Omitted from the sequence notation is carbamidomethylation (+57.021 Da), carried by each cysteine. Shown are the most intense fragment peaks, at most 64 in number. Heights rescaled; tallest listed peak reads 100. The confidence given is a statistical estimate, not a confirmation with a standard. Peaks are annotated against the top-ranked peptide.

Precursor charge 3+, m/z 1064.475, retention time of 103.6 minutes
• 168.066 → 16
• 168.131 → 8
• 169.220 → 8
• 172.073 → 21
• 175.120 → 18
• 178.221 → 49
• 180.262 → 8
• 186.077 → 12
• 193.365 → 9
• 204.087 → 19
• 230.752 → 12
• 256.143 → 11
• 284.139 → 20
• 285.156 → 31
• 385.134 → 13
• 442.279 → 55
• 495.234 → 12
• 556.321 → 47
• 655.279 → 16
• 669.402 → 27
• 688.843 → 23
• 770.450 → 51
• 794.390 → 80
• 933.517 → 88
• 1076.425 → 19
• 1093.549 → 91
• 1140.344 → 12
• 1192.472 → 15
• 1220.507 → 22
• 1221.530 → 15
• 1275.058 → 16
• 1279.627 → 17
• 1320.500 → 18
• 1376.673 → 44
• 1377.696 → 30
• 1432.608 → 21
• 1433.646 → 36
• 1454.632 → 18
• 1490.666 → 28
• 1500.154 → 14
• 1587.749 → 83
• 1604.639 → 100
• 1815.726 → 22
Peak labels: 1604.64 is b14, 1093.55 is y9, 933.52 is y8, 1587.75 is y14, 794.39 is y14(2+), 442.28 is y4, 770.45 is y7, 556.32 is y5, 1376.67 is y11, 285.16 is b3, 669.40 is y6, 688.84 is y11(2+), 1220.51 is b10, 1815.73 is b17, 1432.61 is b12, 172.07 is b2, 284.14 is int(PW), 175.12 is y1, 1279.63 is y10, 1275.06 is y22(2+), 1500.15 is b27-H2O(2+), 385.13 is int(PDGD), 495.23 is int(PGGPW), 256.14 is int(PW-CO)
Sequence: NGLEDNFCRNPDGDPGGPWCYTINPAVR (high)
Calculated mass: 3190.3985 Da; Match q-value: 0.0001; Observed mass: 3190.403 Da; Order taken from the database: N1-G2, E4-N6, F7-N10, P11-D12, G13-D14, P15-G17, P25-V27

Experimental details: The specimen is from Macaca mulatta. Aged female rhesus monkeys received a cortical injury to the hand area of primary motor cortex and were given intravenous vehicle (PBS) or mesenchymal stromal cell-derived extracellular vesicles; brain tissue, CSF and plasma proteomes were profiled over time. These runs are depleted plasma collected 14 days after injury, before the second infusion, from six monkeys. Experimental condition: material: depleted plasma; health: cortical injury of primary motor cortex; time: 14 days after injury (before second infusion). Proteolysis: trypsin. Note that the data were acquired on Orbitrap Fusion Lumos with HCD fragmentation.